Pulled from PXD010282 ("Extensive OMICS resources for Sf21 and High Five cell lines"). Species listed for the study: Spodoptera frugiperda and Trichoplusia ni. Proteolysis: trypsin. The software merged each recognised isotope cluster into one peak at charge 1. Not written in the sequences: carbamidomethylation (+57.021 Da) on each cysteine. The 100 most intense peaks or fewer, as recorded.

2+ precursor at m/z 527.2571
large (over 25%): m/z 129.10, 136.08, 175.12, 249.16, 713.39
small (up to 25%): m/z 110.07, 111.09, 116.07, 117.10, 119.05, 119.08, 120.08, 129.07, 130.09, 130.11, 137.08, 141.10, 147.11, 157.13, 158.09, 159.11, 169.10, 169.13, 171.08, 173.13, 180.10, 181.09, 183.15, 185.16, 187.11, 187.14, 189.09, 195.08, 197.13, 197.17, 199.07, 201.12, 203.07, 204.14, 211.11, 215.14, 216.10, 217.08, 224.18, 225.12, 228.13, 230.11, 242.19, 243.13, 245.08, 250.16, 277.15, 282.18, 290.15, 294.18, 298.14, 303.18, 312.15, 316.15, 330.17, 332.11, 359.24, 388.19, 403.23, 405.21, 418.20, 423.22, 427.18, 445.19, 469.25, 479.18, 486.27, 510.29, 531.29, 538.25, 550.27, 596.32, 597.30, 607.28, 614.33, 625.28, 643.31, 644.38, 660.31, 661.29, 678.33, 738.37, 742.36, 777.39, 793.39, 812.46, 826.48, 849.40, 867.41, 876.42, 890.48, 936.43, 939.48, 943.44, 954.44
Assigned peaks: 147.11 y1 +K, 294.18 y2 +F, 423.22 y3 +E, 538.25 y4 +D, 625.28 y5 +S, 738.37 y6 +I, 867.41 y7 +E, 954.44 y8 +S, 187.11 b2 +VS, 316.15 b3 +E, 129.10 y1-H2O, 130.09 y1-NH3, 277.15 y2-NH3, 405.21 y3-H2O, 849.40 y7-H2O, 936.43 y8-H2O, 169.10 b2-H2O, 298.14 b3-H2O, 159.11 a2, 312.15 int. SEI-H2O, 330.17 int. SEI, 332.11 int. SDE, 445.19 int. EISD, 479.18 int. SDEF, 120.08 Imm-F, 130.11 y1-H2O isotope
Candidate sequences:
  VSEISDEFK (confidence 99%)
Molecular formula: C46H72N10O18 | Precursor error: -2.8 ppm | Intensity explained: 31% | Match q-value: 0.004 | Measured neutral mass: 1052.500 Da | Cleavage: one end was not made by the enzyme